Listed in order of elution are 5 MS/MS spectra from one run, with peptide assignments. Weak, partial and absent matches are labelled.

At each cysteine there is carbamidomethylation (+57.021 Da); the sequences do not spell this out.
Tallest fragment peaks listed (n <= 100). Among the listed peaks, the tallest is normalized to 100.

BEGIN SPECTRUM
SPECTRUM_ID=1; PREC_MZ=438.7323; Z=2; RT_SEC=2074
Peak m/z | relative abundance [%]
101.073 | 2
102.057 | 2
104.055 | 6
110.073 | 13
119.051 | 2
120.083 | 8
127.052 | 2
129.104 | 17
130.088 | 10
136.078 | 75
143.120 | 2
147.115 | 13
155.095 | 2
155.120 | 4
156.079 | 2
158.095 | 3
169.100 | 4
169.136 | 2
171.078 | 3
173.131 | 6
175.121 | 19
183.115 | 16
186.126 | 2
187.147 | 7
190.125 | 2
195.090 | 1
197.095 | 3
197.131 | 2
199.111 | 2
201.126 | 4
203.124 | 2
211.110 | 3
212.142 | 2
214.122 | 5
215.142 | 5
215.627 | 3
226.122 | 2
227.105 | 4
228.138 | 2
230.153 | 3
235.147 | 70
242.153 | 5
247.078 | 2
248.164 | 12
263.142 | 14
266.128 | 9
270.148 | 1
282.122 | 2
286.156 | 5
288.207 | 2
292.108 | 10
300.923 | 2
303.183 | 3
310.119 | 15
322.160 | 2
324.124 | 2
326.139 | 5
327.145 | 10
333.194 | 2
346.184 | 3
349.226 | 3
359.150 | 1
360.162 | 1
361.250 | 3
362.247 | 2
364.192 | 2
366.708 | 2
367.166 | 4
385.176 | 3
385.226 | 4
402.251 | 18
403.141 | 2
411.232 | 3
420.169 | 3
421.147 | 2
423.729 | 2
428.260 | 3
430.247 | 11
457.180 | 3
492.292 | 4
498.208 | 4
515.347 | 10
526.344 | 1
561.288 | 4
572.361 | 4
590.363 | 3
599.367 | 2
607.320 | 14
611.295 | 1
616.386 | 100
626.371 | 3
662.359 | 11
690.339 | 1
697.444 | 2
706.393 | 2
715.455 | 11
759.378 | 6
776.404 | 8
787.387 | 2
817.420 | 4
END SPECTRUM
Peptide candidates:
1. ST(-18.01)VDMITK [speculative, 20%]
2. S(-18.01)TVDMITK [speculative, 15%]
Precursor neutral mass: 875.450 Da
What each peak is (first sequence): y_1 (147.115), y_2 (248.164), y_3 (361.250), y_4 (492.292), y_5 (607.320), y_6 (706.393), b_2 (171.078), b_3 (270.148), b_4 (385.176), y_1-H2O (129.104), y_1-NH3 (130.088), y_2-H2O (230.153), b_4-H2O (367.166), b_5-H2O (498.208), b_6-H2O (611.295), a_3 (242.153), Imm-M (104.055)

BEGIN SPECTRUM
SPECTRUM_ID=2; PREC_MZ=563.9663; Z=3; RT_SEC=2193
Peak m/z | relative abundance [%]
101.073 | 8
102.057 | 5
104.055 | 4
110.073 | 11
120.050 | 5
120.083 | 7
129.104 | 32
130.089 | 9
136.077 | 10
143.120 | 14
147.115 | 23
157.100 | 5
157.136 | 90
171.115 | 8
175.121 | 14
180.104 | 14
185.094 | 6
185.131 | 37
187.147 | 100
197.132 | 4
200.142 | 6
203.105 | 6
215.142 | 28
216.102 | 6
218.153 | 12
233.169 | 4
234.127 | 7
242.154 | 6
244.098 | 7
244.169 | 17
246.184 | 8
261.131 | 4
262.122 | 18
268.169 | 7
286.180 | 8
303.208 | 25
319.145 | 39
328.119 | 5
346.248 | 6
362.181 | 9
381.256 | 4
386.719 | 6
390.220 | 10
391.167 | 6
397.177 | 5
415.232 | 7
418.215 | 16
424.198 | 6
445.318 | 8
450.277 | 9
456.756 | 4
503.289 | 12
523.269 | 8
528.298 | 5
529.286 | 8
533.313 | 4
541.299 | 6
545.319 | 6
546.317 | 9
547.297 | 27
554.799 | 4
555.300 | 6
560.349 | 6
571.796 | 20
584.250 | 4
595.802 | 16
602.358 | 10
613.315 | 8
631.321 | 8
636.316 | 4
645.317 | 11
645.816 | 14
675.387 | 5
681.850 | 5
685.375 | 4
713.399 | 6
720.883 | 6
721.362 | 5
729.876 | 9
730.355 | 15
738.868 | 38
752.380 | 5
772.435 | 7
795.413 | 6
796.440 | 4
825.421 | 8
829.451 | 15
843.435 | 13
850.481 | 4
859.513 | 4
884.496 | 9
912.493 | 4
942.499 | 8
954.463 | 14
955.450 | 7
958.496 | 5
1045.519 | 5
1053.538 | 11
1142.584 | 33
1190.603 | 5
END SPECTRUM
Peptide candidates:
1. AITLM(+15.99)PSEGPDDVKAK picked at isotope +2 [firm, 99%]
Calculated mass: 1686.8498 Da; Bonds covered: 13 of 15; Precursor neutral mass: 1688.877 Da (M+2 peak); Order taken from the database: A1-I2, P10-D11
What each peak is: y_1 (147.115), y_2 (218.153), y_3 (346.248), y_4 (445.318), y_5 (560.349), y_7 (772.435), y_7++ (386.719), y_8 (829.451), y_8++ (415.232), y_9 (958.496), y_10++ (523.269), y_11 (1142.584), y_11++ (571.796), y_12++ (645.317), y_14++ (752.380), b_2 (185.131), b_3 (286.180), y_1-H2O (129.104), y_1-NH3 (130.089), y_2-H2O (200.142), y_12-CH4SO++ (613.315), b_3-H2O (268.169), b_4-H2O (381.256), b_5-H2O (528.298), a_2 (157.136), int. PDD (328.119), int. TLM(+15.99) (362.181), Imm-E (102.057), Imm-M (104.055), y_12++ M+1 (645.816)

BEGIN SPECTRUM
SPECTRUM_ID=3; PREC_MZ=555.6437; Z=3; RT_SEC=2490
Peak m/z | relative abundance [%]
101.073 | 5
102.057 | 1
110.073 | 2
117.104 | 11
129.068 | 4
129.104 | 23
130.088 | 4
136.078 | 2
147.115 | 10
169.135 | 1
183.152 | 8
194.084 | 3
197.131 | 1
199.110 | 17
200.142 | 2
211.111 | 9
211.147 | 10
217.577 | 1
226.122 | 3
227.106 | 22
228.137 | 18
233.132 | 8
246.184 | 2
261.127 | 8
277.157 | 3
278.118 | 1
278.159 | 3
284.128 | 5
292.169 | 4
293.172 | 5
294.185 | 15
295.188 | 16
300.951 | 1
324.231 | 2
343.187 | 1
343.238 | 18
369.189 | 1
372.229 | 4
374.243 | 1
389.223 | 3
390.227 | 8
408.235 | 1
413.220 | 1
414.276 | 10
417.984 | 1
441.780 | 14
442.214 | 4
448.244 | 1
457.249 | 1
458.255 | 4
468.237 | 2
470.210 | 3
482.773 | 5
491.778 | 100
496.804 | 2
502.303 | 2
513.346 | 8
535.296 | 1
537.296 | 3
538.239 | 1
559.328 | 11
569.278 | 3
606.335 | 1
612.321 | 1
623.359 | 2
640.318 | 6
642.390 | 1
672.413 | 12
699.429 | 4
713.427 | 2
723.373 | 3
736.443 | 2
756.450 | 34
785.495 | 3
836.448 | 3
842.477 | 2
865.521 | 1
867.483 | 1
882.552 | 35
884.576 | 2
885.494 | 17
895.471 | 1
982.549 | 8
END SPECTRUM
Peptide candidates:
1. KLSELAAEVSTYPQK picked at isotope +1 [good, 85%]
Calculated mass: 1662.8829 Da; Bonds covered: 7 of 14; Precursor neutral mass: 1663.909 Da (M+1 peak); Order taken from the database: K1-A6, S10-T11, P13-Q14
What each peak is: y_1 (147.115), y_3 (372.229), y_4 (535.296), y_6 (723.373), b_6 (642.390), b_7 (713.427), b_8 (842.477), y_1-H2O (129.104), y_1-NH3 (130.088), b_8-NH3++ (413.220), Imm-Q (101.073), Imm-E (102.057), Imm-Y (136.078)

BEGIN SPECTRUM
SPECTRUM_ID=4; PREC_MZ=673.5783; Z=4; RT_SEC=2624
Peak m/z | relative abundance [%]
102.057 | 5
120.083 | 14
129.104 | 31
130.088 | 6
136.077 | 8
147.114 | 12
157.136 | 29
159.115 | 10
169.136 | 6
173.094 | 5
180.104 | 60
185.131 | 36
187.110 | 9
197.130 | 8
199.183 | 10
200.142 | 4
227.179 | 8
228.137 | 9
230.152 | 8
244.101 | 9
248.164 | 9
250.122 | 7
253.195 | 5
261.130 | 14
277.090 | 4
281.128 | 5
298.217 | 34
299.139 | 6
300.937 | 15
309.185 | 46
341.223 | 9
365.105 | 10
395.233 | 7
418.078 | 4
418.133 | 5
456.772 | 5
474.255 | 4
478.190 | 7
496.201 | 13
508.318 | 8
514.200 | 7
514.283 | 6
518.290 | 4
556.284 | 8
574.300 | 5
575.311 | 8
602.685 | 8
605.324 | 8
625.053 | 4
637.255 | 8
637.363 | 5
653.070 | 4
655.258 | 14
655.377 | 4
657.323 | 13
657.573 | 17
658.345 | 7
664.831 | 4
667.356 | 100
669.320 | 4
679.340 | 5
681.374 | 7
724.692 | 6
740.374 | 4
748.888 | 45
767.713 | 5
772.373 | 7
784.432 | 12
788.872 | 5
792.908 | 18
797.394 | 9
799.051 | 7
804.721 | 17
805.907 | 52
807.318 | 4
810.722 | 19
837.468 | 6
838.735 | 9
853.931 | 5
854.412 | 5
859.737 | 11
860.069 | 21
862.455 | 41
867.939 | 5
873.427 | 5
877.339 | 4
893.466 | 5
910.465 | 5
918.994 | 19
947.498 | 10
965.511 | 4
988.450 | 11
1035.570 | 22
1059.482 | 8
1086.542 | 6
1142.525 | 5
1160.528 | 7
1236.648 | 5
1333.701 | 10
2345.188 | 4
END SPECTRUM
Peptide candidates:
1. LM(+15.99)EENEDTKNLSNEDKFELFTK picked at isotope +1 [firm, 98%]
Calculated mass: 2689.2429 Da; Bonds covered: 15 of 21; Precursor neutral mass: 2690.284 Da (M+1 peak); Order taken from the database: N5-D7, T8-K9, N10-L11, S12-E14
What each peak is: y_1 (147.114), y_2 (248.164), y_3 (395.233), y_4 (508.318), y_5 (637.363), y_6 (784.432), y_7++ (456.772), y_8++ (514.283), y_11++ (679.340), y_13++ (792.908), y_15+++ (605.324), y_18++ (1086.542), y_18+++ (724.692), y_19+++ (767.713), y_20+++ (810.722), y_21+++ (859.737), b_2 (261.130), b_7 (877.339), y_1-H2O (129.104), y_1-NH3 (130.088), y_2-H2O (230.152), b_2-CH4SO (197.130), precursor-CH4SO++++ (657.323), Imm-E (102.057), Imm-F (120.083), precursor-CH4SO++++ M+1 (657.573), y_21+++ M+1 (860.069)

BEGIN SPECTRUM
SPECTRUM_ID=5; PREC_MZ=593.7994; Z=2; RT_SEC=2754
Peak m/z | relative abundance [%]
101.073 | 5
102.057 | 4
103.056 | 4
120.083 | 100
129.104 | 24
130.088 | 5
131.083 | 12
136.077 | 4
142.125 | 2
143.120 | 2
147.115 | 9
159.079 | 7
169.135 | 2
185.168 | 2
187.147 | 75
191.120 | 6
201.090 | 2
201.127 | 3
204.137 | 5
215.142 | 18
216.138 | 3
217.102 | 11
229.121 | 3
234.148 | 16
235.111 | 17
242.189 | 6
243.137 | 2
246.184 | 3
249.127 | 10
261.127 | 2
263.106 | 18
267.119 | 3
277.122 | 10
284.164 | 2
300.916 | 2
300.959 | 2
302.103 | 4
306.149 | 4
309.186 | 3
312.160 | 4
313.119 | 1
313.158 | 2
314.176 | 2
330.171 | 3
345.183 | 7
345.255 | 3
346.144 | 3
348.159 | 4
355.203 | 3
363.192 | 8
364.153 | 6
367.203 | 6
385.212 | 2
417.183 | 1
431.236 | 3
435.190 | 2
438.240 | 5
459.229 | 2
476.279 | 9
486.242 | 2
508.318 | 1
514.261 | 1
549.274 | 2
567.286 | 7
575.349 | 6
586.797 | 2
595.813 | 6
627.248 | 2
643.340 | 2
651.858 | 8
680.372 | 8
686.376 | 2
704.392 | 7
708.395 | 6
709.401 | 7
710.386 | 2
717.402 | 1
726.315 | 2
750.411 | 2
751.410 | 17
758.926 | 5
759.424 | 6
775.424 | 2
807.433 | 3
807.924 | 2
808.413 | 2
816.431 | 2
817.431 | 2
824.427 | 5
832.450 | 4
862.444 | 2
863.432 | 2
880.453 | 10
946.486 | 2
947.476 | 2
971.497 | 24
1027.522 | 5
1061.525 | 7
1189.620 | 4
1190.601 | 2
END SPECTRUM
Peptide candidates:
1. SAFEAIEAYGK picked at isotope +1 [firm, 99%]
Calculated mass: 1184.5714 Da; Bonds covered: 9 of 10; Precursor neutral mass: 1185.584 Da (M+1 peak); Order taken from the database: S1-A2
What each peak is: y_1 (147.115), y_2 (204.137), y_3 (367.203), y_4 (438.240), y_5 (567.286), y_6 (680.372), y_7 (751.410), y_8 (880.453), y_9 (1027.522), y_9++ (514.261), b_2 (159.079), b_3 (306.149), b_4 (435.190), y_1-H2O (129.104), y_1-NH3 (130.088), y_5-H2O (549.274), y_8-H2O (862.444), y_8-NH3 (863.432), b_4-H2O (417.183), a_2 (131.083), int. EAI (314.176), int. EAY-H2O (346.144), int. AFE (348.159), int. EAY (364.153), int. AIEA (385.212), Imm-E (102.057), Imm-F (120.083), Imm-Y (136.077)

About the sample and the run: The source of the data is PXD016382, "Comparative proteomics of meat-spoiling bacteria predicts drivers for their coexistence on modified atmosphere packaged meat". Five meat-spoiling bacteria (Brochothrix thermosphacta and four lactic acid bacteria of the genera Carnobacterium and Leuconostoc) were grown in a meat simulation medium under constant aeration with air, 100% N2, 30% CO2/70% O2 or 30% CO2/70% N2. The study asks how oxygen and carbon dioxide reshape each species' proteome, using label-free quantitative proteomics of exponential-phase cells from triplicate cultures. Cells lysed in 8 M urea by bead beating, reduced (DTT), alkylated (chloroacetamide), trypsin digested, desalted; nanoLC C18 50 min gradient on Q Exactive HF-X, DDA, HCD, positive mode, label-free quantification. Digestion of the proteins employed trypsin. MS instrument: Q Exactive HF-X | fragmentation: HCD.